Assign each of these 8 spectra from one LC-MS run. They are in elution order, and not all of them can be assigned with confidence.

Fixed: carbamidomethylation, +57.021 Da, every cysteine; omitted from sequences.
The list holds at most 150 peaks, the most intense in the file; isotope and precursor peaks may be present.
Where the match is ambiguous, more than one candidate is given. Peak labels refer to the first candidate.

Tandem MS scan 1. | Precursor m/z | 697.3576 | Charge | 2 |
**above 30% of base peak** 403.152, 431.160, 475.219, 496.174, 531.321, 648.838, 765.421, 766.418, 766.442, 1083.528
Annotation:
- y4, 531.32
- y6 +YA, 765.42
- b4, 431.16
Best match: SDNNVVYADIKR
ID confidence: 90%

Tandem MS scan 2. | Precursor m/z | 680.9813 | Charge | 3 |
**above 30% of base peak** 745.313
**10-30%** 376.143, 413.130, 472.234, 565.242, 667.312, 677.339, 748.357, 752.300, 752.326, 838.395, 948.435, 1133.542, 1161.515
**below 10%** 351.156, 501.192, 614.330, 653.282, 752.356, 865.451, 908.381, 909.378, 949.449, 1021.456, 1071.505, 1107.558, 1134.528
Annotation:
- y6, 745.31
- y7 +Y, 908.38
- y8 +L, 1021.46
- b11, 1133.54
- y7 13C, 909.38
Best match: KATFADEEGALYPDNDER
ID confidence: 60%

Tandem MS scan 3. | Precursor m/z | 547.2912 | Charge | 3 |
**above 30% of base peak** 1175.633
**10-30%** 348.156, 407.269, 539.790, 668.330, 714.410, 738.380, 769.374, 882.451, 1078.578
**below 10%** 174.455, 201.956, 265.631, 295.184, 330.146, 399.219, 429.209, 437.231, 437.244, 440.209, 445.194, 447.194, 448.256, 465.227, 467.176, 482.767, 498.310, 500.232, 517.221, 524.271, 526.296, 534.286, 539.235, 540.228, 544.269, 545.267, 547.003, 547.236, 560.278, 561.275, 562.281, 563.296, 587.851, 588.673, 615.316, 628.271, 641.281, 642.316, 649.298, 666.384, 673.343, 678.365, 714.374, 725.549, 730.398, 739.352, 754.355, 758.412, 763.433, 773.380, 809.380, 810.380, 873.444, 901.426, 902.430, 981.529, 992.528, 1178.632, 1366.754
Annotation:
- y5, 668.33
- y6 +T, 769.37
- y7 +I, 882.45
- y8 +V, 981.53
- y9 +P, 1078.58
- y9^2, 539.79
- y10 +P, 1175.63
- b4, 465.23
- b5 +P, 562.28
- b7 +PV, 758.41
- y13-NH3^2, 730.40
- b3-H2O, 348.16
- b5-H2O, 544.27
- b13-H2O^2, 738.38
- int PPVI, 407.27
- int ITDD, 445.19
Best match: YTTVPPVITDDYKK
ID confidence: 90%

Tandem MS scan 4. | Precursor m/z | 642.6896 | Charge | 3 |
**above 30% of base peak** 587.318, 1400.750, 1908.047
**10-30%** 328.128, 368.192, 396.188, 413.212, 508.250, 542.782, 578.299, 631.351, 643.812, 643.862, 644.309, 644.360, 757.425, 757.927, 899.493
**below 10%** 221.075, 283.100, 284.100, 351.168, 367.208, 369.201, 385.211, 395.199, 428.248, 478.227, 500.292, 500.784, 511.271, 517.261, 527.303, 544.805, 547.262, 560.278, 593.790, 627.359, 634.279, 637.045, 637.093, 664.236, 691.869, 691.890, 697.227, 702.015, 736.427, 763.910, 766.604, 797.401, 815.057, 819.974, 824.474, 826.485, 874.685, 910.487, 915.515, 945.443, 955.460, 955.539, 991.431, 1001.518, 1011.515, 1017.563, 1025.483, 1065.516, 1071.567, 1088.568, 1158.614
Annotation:
- y9^2, 500.29
- y11^2 +SS, 587.32
- y13 +NI, 1400.75
- y14^2 +I, 757.43
- y17^2 +GNI, 899.49
- b4, 413.21
- y7-NH3, 824.47
- y13-H2O^2, 691.87
- b3-NH3, 283.10
- b4-H2O, 395.20
- b4-NH3, 396.19
- int INIS, 428.25
- y14^2 13C, 757.93
Best match: QGNIINISSASAQRPLTR
ID confidence: 90%

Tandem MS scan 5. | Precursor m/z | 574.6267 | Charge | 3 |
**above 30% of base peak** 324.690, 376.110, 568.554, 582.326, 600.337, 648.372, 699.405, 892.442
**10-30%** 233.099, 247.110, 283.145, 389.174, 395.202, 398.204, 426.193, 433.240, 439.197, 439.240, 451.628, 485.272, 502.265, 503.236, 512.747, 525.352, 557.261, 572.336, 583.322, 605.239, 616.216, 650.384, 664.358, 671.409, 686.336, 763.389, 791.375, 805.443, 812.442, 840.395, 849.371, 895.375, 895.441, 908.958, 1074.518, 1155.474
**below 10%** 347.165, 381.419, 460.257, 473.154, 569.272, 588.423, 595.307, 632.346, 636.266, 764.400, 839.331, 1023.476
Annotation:
- y5, 648.37
- y5^2, 324.69
- y7 +ED, 892.44
- y8 +M, 1023.48
- b6, 600.34
- b7 +V, 699.41
- b10 +MED, 1074.52
- y8-H2O^2, 503.24
- b4-H2O, 398.20
- b6-H2O, 582.33
- b8-H2O, 812.44
- a7, 671.41
- int PQYI, 502.27
Best match: KGETIAVMEDPQYIK
ID confidence: 90%

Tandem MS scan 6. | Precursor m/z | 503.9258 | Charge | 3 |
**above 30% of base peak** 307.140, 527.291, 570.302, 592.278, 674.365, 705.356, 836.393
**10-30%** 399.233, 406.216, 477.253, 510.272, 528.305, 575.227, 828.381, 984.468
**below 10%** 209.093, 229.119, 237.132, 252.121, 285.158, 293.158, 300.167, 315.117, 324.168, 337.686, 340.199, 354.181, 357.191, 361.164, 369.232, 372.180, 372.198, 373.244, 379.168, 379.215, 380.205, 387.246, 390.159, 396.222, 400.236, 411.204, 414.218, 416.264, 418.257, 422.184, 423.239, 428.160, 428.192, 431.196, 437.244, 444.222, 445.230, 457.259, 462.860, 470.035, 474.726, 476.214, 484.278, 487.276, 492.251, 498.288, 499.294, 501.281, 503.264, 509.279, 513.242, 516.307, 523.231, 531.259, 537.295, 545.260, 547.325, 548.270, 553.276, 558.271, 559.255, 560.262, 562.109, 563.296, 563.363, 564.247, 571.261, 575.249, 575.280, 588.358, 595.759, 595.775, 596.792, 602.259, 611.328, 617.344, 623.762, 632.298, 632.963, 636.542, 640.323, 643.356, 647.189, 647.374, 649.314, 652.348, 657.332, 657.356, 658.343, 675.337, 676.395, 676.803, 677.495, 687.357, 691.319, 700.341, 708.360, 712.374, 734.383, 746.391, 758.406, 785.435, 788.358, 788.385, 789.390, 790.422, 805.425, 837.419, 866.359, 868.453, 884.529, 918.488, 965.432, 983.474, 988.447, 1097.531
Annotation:
- y2 +CK, 307.14
- y3 +V, 406.22
- y4 +A, 477.25
- y5 +D, 592.28
- y6 +L, 705.36
- y7 +M, 836.39
- y8 +F, 983.47
- b3 +NKG, 300.17
- b4 +V, 399.23
- b5 +Q, 527.29
- b6 +F, 674.37
- b6^2, 337.69
- b8 +ML, 918.49
- y5-NH3, 575.25
- y6-H2O, 687.36
- y10-H2O^2, 596.79
- b5-H2O, 509.28
- b5-NH3, 510.27
- b6-NH3, 657.33
- b7-NH3, 788.39
- int LD, 229.12
- int GVQ, 285.16
- int MLDA, 431.20
- b7-NH3 13C, 789.39
Best match: NKGVQFMLDAVCK
ID confidence: 99%

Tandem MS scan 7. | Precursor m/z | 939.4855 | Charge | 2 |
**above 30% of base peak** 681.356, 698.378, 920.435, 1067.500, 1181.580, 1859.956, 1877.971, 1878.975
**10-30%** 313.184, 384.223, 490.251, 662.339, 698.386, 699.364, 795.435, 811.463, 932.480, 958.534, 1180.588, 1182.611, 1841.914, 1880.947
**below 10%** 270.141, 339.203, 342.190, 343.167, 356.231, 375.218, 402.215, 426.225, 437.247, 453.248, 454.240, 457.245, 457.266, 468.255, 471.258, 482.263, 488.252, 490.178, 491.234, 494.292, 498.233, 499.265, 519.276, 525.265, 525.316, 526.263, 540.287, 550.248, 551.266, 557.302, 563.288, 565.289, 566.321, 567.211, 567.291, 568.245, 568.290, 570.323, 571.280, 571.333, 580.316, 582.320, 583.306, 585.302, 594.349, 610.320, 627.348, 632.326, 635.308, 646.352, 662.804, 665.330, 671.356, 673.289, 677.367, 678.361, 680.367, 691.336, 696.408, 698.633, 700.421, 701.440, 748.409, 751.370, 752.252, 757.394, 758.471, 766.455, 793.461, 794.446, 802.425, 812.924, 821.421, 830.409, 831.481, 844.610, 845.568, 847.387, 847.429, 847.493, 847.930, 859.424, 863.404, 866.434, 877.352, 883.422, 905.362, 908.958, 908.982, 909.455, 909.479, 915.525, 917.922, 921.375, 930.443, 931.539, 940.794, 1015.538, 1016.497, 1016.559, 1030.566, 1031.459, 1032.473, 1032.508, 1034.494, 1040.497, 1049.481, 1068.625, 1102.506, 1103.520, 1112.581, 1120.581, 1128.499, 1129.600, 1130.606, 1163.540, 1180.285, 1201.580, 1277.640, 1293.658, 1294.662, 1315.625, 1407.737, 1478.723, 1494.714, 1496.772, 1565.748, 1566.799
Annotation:
- y3 +DLK, 375.22
- y4 +D, 490.25
- y6 +TA, 662.34
- y8 +NS, 863.40
- y9 +G, 920.44
- y10 +F, 1067.50
- y11 +L, 1180.59
- y12 +I, 1293.66
- y13 +N, 1407.74
- y14 +S, 1494.71
- y16^2 +QA, 847.43
- b3 +AIQ, 313.18
- b4 +A, 384.22
- b5 +S, 471.26
- b6 +N, 585.30
- b7 +I, 698.39
- b8 +L, 811.46
- b9 +F, 958.53
- b10 +G, 1015.54
- b11 +N, 1129.60
- y10-H2O, 1049.48
- y11-NH3, 1163.54
- b5-H2O, 453.25
- b6-H2O, 567.29
- b7-H2O, 680.37
- b7-NH3, 681.36
- b8-H2O, 793.46
- b8-NH3, 794.45
- b11-NH3, 1112.58
- a4, 356.23
- a6, 557.30
- prec, 1877.97
- b6-H2O 13C, 568.29
- y16^2 13C, 847.93
- b11 13C, 1130.61
- y12 13C, 1294.66
- prec 13C, 1878.98
Best match: AIQASNILFGNSTADDLK
ID confidence: 99%

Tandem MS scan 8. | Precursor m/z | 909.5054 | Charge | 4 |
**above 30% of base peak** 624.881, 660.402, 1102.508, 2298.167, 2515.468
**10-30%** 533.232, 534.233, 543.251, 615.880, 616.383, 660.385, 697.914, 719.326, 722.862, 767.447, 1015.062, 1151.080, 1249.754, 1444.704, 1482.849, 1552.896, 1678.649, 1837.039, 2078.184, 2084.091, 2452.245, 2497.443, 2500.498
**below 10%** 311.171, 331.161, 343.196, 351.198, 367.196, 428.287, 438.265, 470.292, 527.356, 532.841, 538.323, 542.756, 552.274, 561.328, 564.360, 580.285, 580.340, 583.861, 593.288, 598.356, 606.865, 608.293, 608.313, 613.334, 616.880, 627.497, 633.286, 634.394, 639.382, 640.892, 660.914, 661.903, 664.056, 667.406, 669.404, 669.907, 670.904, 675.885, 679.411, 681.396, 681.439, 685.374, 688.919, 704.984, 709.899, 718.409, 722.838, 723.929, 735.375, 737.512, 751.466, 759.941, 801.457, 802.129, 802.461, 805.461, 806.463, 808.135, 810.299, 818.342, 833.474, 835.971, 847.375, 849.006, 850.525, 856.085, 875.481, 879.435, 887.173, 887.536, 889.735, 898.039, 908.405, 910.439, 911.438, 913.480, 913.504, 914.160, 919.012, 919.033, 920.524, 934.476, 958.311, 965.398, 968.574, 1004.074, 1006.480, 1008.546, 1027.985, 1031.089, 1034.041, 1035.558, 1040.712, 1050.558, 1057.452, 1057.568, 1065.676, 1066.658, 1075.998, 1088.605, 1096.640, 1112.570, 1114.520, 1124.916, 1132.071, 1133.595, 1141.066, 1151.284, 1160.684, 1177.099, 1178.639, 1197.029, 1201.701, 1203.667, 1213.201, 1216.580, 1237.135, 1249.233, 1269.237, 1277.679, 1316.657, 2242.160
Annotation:
- y5, 533.23
- y7 +SV, 719.33
- y11, 1102.51
- y12^2 +L, 608.29
- y13 +T, 1316.66
- y14 +Q, 1444.70
- y14^2, 722.86
- y24, 2298.17
- b5, 527.36
- b10^2, 532.84
- b13^2 +TTA, 669.40
- b14^2 +G, 697.91
- b16 +SA, 1552.90
- b17^2 +G, 805.46
- b19 +NI, 1837.04
- b19^2, 919.01
- b20^2 +V, 968.57
- b21^2 +A, 1004.07
- b22 +A, 2078.18
- y11-H2O^2, 542.76
- y11-NH3^2, 543.25
- y23-NH3^2, 1112.57
- y24-NH3^2, 1141.07
- y26-H2O, 2452.25
- b12-NH3, 1249.75
- b12-H2O^2, 624.88
- b13-H2O^2, 660.40
- b14-H2O^2, 688.92
- b22-NH3^2, 1031.09
- b25-H2O^2, 1201.70
- b26-H2O, 2515.47
- int TTAG, 331.16
- int LQT, 343.20
- int SVLK, 428.29
- int PLDIV, 538.32
- b13^2 13C, 669.91
Best match: VSVLKPLDIVTTAGSAGNIVAALQTLPGTQSVGEDGR
ID confidence: 90%

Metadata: Taxon: Flavobacterium johnsoniae. The sample: medium: CYE medium. Protein cleavage by trypsin. The instrument was timsTOF Pro.